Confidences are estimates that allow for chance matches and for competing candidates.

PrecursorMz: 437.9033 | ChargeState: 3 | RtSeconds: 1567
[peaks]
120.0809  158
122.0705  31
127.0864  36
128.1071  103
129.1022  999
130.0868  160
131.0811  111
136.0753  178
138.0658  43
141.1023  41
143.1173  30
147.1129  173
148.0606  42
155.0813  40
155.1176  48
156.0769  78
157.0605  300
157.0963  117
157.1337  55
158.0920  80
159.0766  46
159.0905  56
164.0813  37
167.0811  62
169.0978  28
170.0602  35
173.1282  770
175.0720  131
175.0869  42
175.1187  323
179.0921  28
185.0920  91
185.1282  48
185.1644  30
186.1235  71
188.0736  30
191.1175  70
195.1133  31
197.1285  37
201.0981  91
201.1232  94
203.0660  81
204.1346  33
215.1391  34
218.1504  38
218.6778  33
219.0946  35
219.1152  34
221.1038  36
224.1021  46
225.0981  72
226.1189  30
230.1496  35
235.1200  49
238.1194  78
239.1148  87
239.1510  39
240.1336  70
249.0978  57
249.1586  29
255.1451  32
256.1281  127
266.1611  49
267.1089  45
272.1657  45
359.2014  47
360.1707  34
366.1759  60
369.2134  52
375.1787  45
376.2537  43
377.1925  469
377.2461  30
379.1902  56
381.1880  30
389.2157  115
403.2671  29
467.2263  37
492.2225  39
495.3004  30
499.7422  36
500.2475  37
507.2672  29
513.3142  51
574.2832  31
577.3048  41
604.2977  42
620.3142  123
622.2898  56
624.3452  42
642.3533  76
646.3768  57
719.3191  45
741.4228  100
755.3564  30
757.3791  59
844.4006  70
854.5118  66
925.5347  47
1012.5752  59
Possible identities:
1. SDPSAIVEHTKK	fairly high
Modifications: none | Chemical formula: C56H94N16O20 | Calculated mass: 1310.6830 Da | Precursor mass error: +3.8 ppm | Bonds covered: 9 of 11 | Neutral mass: 1310.688 Da | Peptide ends: one end was not made by the enzyme | Order taken from the database: S1-D2, T10-K11
What each peak is:
129.1022 → y1-H2O
130.0868 → y1-NH3
147.1129 → y1
175.0720 → a2
203.0660 → b2
376.2537 → y3
495.3004 → y4-H2O
513.3142 → y4
574.2832 → b11-H2O++
624.3452 → y5-H2O
642.3533 → y5
741.4228 → y6
854.5118 → y7
925.5347 → y8
1012.5752 → y9

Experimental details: Experimental condition: material: conidial surface peptides (trypsin shaving); medium: potato dextrose agar. The enzyme used for digestion was trypsin. Acquisition instrument: Q Exactive HF.